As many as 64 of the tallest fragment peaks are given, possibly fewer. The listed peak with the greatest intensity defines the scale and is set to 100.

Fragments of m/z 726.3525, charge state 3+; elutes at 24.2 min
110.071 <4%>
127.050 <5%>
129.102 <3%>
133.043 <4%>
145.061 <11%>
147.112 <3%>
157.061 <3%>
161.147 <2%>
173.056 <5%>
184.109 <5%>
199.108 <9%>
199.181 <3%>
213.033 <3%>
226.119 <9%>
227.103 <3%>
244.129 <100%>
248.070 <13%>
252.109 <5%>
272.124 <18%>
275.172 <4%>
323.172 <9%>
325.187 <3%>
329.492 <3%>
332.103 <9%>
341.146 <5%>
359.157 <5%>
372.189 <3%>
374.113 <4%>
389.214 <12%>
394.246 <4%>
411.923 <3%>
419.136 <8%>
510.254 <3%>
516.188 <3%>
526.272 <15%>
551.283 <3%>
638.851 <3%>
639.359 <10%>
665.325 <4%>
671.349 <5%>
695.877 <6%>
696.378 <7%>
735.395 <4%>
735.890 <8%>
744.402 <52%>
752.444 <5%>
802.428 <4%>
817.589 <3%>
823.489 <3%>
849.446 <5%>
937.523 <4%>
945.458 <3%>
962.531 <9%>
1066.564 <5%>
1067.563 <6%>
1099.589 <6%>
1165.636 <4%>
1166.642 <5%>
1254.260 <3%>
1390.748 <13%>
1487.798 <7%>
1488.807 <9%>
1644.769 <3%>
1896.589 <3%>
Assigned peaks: 147.11 = y1, 275.17 = y2, 389.21 = y3, 526.27 = y4, 639.36 = y5, 752.44 = y6, 937.52 = y8, 1066.56 = y9, 1165.64 = y10, 1390.75 = y12, 695.88 = y12++, 1487.80 = y13, 744.40 = y13++, 173.06 = b1, 272.12 = b2, 359.16 = b3, 129.10 = y1-H2O, 372.19 = y3-NH3, 735.40 = y13-H2O++, 735.89 = y13-NH3++, 341.15 = b3-H2O, 145.06 = a1, 244.13 = a2, 226.12 = internal-PQ, 248.07 = internal-SC(+57.02), 252.11 = internal-HN, 323.17 = internal-PPQ, 325.19 = internal-PQV, 332.10 = internal-C(+57.02)GN, 419.14 = internal-SC(+57.02)GN, 551.28 = internal-PPQVE, 665.33 = internal-PPQVEN, 110.07 = imm. H, 133.04 = imm. C(cam), 696.38 = y12++ iso1, 1067.56 = y9 iso1, 1166.64 = y10 iso1, 1488.81 = y13 iso1
Top hit: (+57.02)-DVSC(+57.02)GNPPQVENAIIHNQK [medium]; D(+57.02)VSC(+57.02)GNPPQVENAIIHNQK [very low]

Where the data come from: Proteins were digested with trypsin. Spectra from Q Exactive.